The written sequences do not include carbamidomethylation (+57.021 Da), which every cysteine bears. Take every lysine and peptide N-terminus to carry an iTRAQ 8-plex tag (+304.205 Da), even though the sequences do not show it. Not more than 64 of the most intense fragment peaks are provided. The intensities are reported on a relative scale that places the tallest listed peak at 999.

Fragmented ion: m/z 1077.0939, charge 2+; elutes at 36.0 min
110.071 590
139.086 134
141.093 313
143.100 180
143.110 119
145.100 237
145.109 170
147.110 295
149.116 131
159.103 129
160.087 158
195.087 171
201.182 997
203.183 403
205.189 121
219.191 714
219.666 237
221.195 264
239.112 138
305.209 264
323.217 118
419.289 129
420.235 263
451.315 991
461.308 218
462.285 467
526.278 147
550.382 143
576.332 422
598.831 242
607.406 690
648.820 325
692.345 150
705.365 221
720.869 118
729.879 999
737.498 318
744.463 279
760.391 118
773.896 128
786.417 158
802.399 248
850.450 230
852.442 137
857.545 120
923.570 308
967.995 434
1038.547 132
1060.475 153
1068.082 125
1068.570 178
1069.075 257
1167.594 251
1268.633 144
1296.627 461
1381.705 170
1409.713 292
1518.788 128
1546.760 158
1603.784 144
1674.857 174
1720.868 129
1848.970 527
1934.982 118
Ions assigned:
ion	m/z
immonium H	110.071
cleaved tag	305.209
y1	451.315
b1	461.308
y2	550.382
b2	576.332
y3	607.406
b8 2+	648.820
b9 2+	705.365
y4	744.463
b10 2+	773.896
b11 2+	802.399
y5	857.545
b6	1038.547
precursor-H2O 2+	1068.082
precursor-NH3 2+	1068.570
precursor-NH3 2+ M+1	1069.075
b7	1167.594
a8	1268.633
b8	1296.627
b9	1409.713
b10	1546.760
b11	1603.784
y12-H2O	1674.857
Best match: RDESFVEELHGVK, probability 99%
Modified residues: only the fixed ones
Formula: C81[13C]14H153N25[15N]2O29
Theoretical neutral mass: 2152.1738 Da
Precursor neutral mass: 2152.173 Da
Order not shown by the fragments: E3-V6

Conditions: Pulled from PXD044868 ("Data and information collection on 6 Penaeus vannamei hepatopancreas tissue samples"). Organism of origin: Penaeus vannamei. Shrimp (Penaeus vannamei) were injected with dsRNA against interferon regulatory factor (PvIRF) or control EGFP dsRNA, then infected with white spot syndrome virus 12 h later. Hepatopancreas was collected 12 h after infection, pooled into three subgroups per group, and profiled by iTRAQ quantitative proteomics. Sample details: material: hepatopancreas; treatment: white spot syndrome virus infection; time: 12 h post infection. The sample was digested using trypsin. Spectrometer: Q Exactive HF.